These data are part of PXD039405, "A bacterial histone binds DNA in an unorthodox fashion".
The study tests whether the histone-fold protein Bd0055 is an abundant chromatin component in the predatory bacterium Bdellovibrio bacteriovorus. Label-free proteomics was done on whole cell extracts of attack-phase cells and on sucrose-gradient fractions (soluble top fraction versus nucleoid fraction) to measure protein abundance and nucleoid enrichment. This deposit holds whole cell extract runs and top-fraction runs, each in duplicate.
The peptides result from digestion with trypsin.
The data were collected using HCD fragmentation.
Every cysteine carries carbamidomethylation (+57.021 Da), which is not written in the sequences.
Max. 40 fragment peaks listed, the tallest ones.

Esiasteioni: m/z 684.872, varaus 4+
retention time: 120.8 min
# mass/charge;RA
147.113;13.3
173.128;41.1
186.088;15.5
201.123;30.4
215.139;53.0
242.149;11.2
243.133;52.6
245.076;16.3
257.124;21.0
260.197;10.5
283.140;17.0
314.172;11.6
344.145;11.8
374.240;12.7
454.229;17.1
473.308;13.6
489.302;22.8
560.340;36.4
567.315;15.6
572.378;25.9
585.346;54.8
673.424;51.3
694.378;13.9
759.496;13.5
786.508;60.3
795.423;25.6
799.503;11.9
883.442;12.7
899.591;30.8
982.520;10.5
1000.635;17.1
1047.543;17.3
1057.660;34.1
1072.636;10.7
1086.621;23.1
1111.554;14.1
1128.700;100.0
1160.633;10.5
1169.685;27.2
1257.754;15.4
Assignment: SLVDKPENVEVDEIPGQQTTLLALK [0.90]
Modifications: none; Molecular formula: C120H202N30O42; Theoretical neutral mass: 2735.4593 Da; Intensity explained: 27%; Bonds covered: 9 of 24; Protein: RNA-binding protein KhpA (khpA, A0A1Z3N815); Location: 14-38; Protein's organism: Bdellovibrio bacteriovorus; Precursor neutral mass: 2735.459 Da
Peak annotations: 147.113: y1; 173.128: a2; 201.123: b2; 260.197: y2; 283.140: int PGQ; 344.145: int EVD; 585.346: y11²⁺; 759.496: y7; 883.442: b8; 982.520: b9; 1072.636: y10; 1111.554: b10; 1169.685: y11
Likely co-fragmented peptide: LQVEHPITEIVTGYDLVK, 3+, precursor 685.38. Ions: 242.149: b2; 694.378: y6; 795.423: y7; 1047.543: b9; 1160.633: b10